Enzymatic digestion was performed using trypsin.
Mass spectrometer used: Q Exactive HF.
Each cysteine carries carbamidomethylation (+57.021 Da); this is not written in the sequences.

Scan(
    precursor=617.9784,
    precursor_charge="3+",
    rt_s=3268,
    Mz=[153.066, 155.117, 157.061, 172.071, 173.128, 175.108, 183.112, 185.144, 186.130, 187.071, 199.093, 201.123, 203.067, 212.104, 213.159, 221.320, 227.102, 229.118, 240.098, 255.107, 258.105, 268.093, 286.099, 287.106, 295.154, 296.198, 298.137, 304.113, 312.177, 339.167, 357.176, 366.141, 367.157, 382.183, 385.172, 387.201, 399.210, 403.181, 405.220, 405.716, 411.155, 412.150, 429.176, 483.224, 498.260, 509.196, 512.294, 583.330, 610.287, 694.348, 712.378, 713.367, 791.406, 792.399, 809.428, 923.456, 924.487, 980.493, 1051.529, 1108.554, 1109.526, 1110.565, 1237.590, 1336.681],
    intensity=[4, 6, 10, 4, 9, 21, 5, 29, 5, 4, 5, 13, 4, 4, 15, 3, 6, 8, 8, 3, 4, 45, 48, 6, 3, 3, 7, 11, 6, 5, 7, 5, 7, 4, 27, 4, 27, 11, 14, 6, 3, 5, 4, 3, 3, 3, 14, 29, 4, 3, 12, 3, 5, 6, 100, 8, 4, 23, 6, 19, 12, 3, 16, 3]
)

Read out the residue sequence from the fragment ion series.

The precursor sits at m/z 617.9784 with charge 3+, so the neutral mass is 1850.913 Da.

The y series is read from the C-terminus and starts from water plus a proton (19.018):
y2 312.177: +293.159 = a gap that fits H + R (order open)
y3 399.210: +87.033 = S
y4 512.294: +113.084 = L/I
y5 583.330: +71.036 = A
y6 712.378: +129.048 = E
y7 809.428: +97.050 = P
y8 923.456: +114.028 = N
y9 980.493: +57.037 = G
y10 1051.529: +71.036 = A
y11 1108.554: +57.025 = G
y12 1237.590: +129.036 = E
Remaining mass between the last y ion and MH+: 614.33 = unidentified residues

b series, N-terminal residue first, counted from a proton (1.007):
b2 203.067: +202.060 = a gap that fits A + M, or D + S (order open)
b3 304.113: +101.046 = T
b4 403.181: +99.068 = V

From b 403.181, y 1237.590 and the neutral mass: 212.16 = a gap that fits L/I + V (order open)

Sequence with mass gaps: <202.060>TV<212.16>EGAGNPEALS<293.159>. Leu and Ile weigh the same, so both are written L.

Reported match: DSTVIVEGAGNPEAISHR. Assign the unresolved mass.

Gap 202.060 -> DS (202.059)
Gap 212.16 -> IV (212.152)
Gap 293.159 -> HR (293.160)
Its calculated mass is 1850.912 Da, and the precursor gives 1850.913.

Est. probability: 0.99
Interpreted peaks:
172.071,internal-GN
173.128,internal-TV-CO
183.112,internal-TV-H2O
187.071,internal-EG
201.123,internal-TV
203.067,b2
212.104,internal-NP
213.159,internal-VI
227.102,internal-PE
229.118,internal-VE
286.099,b3-H2O
295.154,y2-NH3
304.113,b3
312.177,y2
357.176,internal-VEGA
382.183,y3-NH3
385.172,b4-H2O
399.210,y3
403.181,b4
405.220,y7++
498.260,b5-H2O
512.294,y4
583.330,y5
610.287,y12-H2O++
712.378,y6
791.406,y7-H2O
792.399,y7-NH3
809.428,y7
923.456,y8
980.493,y9
1051.529,y10
1108.554,y11
1237.590,y12
1336.681,y13